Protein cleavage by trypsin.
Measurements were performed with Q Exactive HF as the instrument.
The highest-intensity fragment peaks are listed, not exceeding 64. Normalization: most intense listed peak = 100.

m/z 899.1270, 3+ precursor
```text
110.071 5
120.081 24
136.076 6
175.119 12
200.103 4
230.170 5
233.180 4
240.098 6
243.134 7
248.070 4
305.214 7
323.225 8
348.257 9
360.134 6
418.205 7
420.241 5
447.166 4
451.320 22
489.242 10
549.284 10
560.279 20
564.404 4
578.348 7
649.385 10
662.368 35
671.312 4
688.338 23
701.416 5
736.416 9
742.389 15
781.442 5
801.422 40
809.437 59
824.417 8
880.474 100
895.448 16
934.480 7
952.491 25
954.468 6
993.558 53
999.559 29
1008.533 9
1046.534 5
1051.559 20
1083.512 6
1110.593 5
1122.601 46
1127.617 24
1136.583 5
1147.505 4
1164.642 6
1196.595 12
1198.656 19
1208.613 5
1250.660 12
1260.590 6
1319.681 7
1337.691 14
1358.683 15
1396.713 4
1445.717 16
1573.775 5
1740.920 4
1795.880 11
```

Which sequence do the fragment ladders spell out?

Given a precursor m/z of 899.1270 and a charge of 3+, the neutral mass equals 2694.359 Da.

y ladder (C-terminus first), start = water + proton (19.018):
y1 175.119: +156.101 = R
y3 418.205: +243.086 = a gap that could be D + Q, or E + N, or G + W
y4 489.242: +71.037 = A
y5 560.279: +71.037 = A
y6 688.338: +128.059 = Q
y7 801.422: +113.084 = L/I
y9 999.559: +198.137 = tentatively V + V
y10 1127.617: +128.058 = Q
y11 1198.656: +71.039 = A
y12 1358.683: +160.027 = C(+57.02)
y13 1445.717: +87.034 = S
y14 1573.775: +128.058 = Q
Step from the last y ion to MH+: 1121.59 = an open gap

b fragments, read from the N-terminus, starting with one proton (1.007):
b1 420.241: +419.234 = D with the terminal +304.21
b2 549.284: +129.043 = E
b3 662.368: +113.084 = L/I
b4 809.437: +147.069 = F
b5 880.474: +71.037 = A
b6 993.558: +113.084 = L/I
b7 1122.601: +129.043 = E
b8 1250.660: +128.059 = Q
b9 1337.691: +87.031 = S
b(n) 1795.880: +458.189 = an open gap

Given the precursor mass, the b ion at 1795.880 and the y ion at 999.559 break bonds that are 99.07 apart: V
Given the precursor mass, the b ion at 1795.880 and the y ion at 801.422 break bonds that are 99.07 apart: V

From these steps alone: [TMTpro]-DELFALEQSC[Carbamidomethyl]AQVVLQAA<gap 243.086>R. L is written for L/I.

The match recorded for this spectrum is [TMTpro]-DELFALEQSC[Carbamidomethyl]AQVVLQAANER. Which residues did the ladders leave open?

The gap of 243.086 is NE, calculated 243.086.
Peptide mass: 2694.361 Da (calculated).

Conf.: almost certain, 99%
Identified fragments: b5 (880.474), b4 (809.437), b6 (993.558), b7 (1122.601), y7 (801.422), b3 (662.368), y9 (999.559), imm(F) (120.081), y10 (1127.617), y6 (688.338), y5 (560.279), y11 (1198.656), y13 (1445.717), y12 (1358.683), b9 (1337.691), y1 (175.119), b8 (1250.660), b13 (1795.880), b2 (549.284), y4 (489.242), b9-H2O (1319.681), y3 (418.205), cleaved tag (305.214), internal-EL (243.134), internal-C[Carbamidomethyl]AQ (360.134), b1 (420.241), y10-NH3 (1110.593), y14 (1573.775), a4 (781.442), y6-NH3 (671.312), internal-SC[Carbamidomethyl] (248.070), internal-QSC[Carbamidomethyl]A (447.166), internal-AQ (200.103)